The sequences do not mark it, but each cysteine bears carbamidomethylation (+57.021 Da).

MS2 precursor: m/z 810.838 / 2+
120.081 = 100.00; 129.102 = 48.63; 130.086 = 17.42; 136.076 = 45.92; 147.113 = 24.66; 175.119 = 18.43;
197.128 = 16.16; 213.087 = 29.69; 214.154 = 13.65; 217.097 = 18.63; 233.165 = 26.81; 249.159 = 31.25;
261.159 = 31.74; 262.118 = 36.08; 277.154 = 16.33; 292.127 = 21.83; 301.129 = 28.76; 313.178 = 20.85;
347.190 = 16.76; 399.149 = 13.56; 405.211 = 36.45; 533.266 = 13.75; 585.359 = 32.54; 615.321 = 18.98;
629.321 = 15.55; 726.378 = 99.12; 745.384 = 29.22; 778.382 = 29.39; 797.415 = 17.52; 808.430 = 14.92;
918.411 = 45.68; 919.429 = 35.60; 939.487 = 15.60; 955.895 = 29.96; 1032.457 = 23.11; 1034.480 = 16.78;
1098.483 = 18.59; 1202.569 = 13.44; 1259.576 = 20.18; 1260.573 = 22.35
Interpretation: FNTCDFDNM[Oxidation]LAEK
Reliability: good
Other possibilities: none
PTMs: oxidation on M9; Calculated mass: 1619.6596 Da; Intensity explained: 25%; Backbone bonds with an ion: 4 of 12; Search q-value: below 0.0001; Protein's organism: Danio rerio; Observed mass: 1619.661 Da; Residues the ladder does not order: F1-N2, T3-C4, D5-L10, A11-E12
Peaks accounted for: 120.081: imm(F); 129.102: y1-H2O; 130.086: y1-NH3; 147.113: y1; 262.118: b2; 347.190: y3; 1034.480: y9-CH4SO; 1098.483: y9

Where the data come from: The sample was taken from Danio rerio. Experimental condition: material: whole brain homogenate. Digestion enzyme: trypsin. For these measurements the instrument was Q Exactive.